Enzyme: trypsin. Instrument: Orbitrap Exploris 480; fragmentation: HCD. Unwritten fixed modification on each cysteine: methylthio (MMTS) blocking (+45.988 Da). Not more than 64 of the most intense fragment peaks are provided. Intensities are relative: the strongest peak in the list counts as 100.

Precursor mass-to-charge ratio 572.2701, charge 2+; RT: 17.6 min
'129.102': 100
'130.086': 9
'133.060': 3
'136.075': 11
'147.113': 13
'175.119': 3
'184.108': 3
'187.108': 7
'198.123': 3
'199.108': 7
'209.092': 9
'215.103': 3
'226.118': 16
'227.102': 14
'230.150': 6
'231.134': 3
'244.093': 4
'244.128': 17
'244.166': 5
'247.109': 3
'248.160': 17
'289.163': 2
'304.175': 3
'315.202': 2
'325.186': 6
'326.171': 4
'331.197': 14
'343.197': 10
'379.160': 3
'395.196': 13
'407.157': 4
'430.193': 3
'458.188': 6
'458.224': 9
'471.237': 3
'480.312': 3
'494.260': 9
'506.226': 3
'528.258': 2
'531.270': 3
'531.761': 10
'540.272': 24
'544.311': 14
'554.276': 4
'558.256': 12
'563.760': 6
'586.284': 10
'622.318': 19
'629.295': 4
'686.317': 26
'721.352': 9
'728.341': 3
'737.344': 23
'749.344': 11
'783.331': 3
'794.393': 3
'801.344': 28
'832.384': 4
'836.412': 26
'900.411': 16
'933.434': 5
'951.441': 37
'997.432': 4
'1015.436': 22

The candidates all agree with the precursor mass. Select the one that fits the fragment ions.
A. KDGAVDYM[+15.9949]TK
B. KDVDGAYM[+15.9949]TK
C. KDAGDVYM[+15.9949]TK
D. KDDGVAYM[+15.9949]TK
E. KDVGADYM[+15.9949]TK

Selected: B, KDVDGAYM[+15.9949]TK. In terms of matched b and y ions, the counts are 10 for A, 15 for B, 10 for C, 11 for D and 12 for E.

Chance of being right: 0.99
Labelled peaks: 147.11 y1 | 248.16 y2 | 395.20 y3 | 558.26 y4 | 629.30 y5 | 686.32 y6 | 801.34 y7 | 900.41 y8 | 1015.44 y9 | 244.13 b2 | 343.20 b3 | 458.22 b4 | 586.28 b6 | 749.34 b7 | 997.43 b9 | 129.10 y1-H2O | 130.09 y1-NH3 | 230.15 y2-H2O | 231.13 y2-NH3 | 331.20 y3-CH4SO | 494.26 y4-CH4SO | 622.32 y6-CH4SO | 737.34 y7-CH4SO | 783.33 y7-H2O | 836.41 y8-CH4SO | 951.44 y9-CH4SO | 226.12 b2-H2O | 227.10 b2-NH3 | 325.19 b3-H2O | 326.17 b3-NH3 | 832.38 b8-CH4SO | 933.43 b9-CH4SO | 315.20 a3 | 721.35 a7 | 540.27 precursor-CH4SO++ | 563.76 precursor-NH3++ | 187.11 internal-DV-CO | 215.10 internal-DV | 244.09 internal-DGA | 407.16 internal-DGAY | 136.08 immonium Y